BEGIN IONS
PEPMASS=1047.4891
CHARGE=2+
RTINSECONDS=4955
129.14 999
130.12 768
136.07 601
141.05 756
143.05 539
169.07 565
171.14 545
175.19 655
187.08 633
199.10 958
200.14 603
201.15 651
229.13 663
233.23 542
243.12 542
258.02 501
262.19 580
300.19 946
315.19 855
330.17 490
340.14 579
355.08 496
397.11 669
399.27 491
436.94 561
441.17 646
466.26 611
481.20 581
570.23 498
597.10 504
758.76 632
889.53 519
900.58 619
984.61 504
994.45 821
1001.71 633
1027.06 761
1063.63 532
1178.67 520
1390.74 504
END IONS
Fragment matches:
- a2, 171.14
- y1, 175.19
- b2, 199.10
- y2, 262.19
- b4, 441.17
- y4, 466.26
- b5-NH3, 481.20
Best hit: TPNQGVGAEM[Oxidation]IAEQWGFSR (0.90)
Modified residues: oxidation on M10
Chemical formula: C90H136N26O30S
Theoretical neutral mass: 2092.9636 Da
Error: +0.0 ppm
Matched intensity: 18%
Backbone bonds with an ion: 5 of 18
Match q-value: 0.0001
Organism: Mycolicibacterium smegmatis
Measured neutral mass: 2092.964 Da
Order taken from the database: T1-P2, N3-Q4, G5-W15, G16-F17

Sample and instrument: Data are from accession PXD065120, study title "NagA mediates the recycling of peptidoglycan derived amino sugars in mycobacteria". Organism(s): Mycolicibacterium smegmatis. Sample details: material: whole cells; medium: Middlebrook 7H9; time: mid-exponential phase (OD600 0.8); genotype: nagA deletion mutant. The proteins had been digested by trypsin. Acquisition instrument: Orbitrap Fusion. Expect fragment mass errors of up to 0.5 m/z.